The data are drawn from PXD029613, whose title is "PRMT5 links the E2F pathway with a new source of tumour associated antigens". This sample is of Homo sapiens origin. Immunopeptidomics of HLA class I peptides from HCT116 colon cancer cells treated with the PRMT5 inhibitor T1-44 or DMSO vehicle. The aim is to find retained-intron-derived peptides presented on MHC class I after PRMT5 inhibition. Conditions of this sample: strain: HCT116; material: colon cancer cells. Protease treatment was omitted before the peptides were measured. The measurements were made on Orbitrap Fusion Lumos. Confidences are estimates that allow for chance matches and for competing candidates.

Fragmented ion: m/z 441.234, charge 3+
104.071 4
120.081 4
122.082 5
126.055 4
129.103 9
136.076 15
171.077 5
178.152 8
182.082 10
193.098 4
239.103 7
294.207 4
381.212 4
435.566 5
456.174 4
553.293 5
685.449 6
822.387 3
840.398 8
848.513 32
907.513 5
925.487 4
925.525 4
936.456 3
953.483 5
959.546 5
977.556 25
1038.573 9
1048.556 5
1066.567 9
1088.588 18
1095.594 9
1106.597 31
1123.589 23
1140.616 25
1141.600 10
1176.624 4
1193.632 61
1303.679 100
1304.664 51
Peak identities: 1193.632 y10 | 848.513 y7 | 1106.597 y9 | 1140.616 b10 | 977.556 y8 | 1123.589 b10-NH3 | 1088.588 y9-H2O | 136.076 immonium Y | 182.082 y1 | 1066.567 b9-NH3 | 840.398 b7-NH3 | 239.103 y2 | 959.546 y8-H2O | 953.483 b8-NH3 | 456.174 b4-H2O
Best hit: QSEEARRLLGY
Posterior probability: 0.99
PTMs: none
Elemental formula: C56H92N18O19
Calculated monoisotopic mass: 1320.6786 Da
Explained intensity: 50%
Bond coverage: 6 of 10
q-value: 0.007
Protein match: Pre-mRNA-splicing factor ISY1 homolog (ISY1, Q9ULR0)
Residues: 275-285
Order not shown by the fragments: A5-L9